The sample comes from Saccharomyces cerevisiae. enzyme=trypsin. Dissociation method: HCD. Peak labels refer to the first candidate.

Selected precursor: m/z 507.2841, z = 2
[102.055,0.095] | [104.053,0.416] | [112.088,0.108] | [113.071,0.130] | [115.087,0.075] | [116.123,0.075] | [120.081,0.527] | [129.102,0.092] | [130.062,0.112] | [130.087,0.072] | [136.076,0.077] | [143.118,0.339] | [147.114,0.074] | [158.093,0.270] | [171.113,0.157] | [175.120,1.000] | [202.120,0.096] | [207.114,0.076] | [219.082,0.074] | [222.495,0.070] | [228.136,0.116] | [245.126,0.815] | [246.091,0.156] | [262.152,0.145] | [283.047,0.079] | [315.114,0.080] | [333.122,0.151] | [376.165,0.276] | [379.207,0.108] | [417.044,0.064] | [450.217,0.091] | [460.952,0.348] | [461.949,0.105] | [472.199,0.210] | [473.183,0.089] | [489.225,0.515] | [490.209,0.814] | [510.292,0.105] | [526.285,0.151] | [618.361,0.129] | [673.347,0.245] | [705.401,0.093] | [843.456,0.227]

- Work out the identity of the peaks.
  175.120 (y1), 120.081 (imm F), 143.118 (a2), 158.093 (y1-NH3), 673.347 (y5), 843.456 (y7), 171.113 (b2), 526.285 (y4), 228.136 (b3), 112.088 (imm R-NH3), 379.207 (y3)

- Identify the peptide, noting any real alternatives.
  GLGLFFGFR [near certain]

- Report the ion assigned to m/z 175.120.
  m/z 175.120 is assigned as y1, that is, the last residue (R), charge 1+.

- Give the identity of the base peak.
  mz=175.120; ion=y1; description=the last residue (R), charge 1+

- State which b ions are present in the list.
  b2 and b3.